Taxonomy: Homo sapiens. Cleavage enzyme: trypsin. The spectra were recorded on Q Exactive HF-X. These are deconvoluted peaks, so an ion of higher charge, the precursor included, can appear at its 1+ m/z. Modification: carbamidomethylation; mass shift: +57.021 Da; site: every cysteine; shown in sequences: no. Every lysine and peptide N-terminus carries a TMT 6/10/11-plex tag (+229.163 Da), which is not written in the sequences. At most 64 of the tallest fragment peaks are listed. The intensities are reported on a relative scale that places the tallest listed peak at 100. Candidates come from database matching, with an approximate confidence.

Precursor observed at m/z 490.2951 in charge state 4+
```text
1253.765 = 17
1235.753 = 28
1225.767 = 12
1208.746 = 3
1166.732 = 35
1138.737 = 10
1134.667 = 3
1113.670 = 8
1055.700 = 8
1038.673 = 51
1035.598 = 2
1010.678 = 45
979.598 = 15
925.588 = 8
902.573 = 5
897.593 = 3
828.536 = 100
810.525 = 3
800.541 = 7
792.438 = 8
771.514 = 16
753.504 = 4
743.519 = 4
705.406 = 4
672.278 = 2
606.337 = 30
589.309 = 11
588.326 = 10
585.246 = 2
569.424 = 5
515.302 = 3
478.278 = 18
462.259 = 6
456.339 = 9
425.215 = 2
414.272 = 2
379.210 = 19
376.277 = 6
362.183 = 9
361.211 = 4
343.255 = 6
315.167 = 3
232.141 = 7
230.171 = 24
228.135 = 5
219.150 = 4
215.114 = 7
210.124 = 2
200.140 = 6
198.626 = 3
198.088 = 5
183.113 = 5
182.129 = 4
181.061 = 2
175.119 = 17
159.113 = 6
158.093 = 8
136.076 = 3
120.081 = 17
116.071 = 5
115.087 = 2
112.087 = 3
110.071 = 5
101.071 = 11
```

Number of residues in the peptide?
It has 14 residues.

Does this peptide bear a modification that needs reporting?
Modifications to report: none.

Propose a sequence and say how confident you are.
PSKGPLQSVQVFGR - 99%

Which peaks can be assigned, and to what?
828.54 b(4); 1038.67 b(6); 1010.68 a(6); 1166.73 b(7); 606.34 y(5); 1235.75 b(8)-H2O; 230.17 tag ion; 379.21 y(3); 478.28 y(4); 120.08 Imm-F; 1253.77 b(8); 175.12 y(1); 771.51 b(3); 1225.77 a(8); 589.31 y(5)-NH3; 101.07 Imm-Q; 1138.74 a(7); 362.18 y(3)-NH3; 158.09 y(1)-NH3; 925.59 b(5); 792.44 y(7); 215.11 y(2)-NH3; 232.14 y(2); 800.54 a(4); 200.14 internal-VQ-CO; 228.14 internal-VQ; 753.50 b(3)-H2O; 705.41 y(6); 743.52 a(3); 112.09 Imm-R-NH3; 897.59 a(5); 810.53 b(4)-H2O; 315.17 internal-QSV

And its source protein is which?
Small ribosomal subunit protein uS9 (RPS16, P62249), residues 2 to 15.